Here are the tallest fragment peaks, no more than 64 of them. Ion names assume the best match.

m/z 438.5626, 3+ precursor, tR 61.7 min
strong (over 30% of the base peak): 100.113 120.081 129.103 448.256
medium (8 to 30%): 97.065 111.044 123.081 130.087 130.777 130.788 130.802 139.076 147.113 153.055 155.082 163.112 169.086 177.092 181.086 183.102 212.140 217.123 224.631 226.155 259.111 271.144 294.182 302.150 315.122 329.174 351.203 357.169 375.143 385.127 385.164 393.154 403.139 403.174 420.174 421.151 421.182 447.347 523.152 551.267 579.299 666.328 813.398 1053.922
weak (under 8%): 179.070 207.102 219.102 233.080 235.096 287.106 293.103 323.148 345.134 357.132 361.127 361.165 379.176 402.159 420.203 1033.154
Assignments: 120.081 imm(F), 129.103 y1-18, 130.087 y1-17, 147.113 y1, 212.140 b2-64, 224.631 y4^2, 259.111 b2-17, 294.182 y2, 302.150 internal PGF, 351.203 y3, 448.256 y4, 579.299 y5, 666.328 y6, 813.398 y7
ID: KM(+15.99)PKFSMPGFK
Confidence: 0.99
Other possibilities: none found
Modified residues: oxidation on M2
Formula: C61H96N14O14S2
Calculated mass: 1312.6672 Da
Mass error: -0.9 ppm
Intensity explained: 41%
Cleavages seen: 7 of 10
Species: Homo sapiens
Order not shown by the fragments: K1-K4

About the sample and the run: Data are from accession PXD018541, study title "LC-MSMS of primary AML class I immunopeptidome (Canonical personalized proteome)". The sample under study is from Homo sapiens. Recorded for this sample: material: leukemic blasts; clinical group: acute myeloid leukemia; extract: MHC class I peptides. No protease was used to prepare these peptides. Instrument = Q Exactive HF.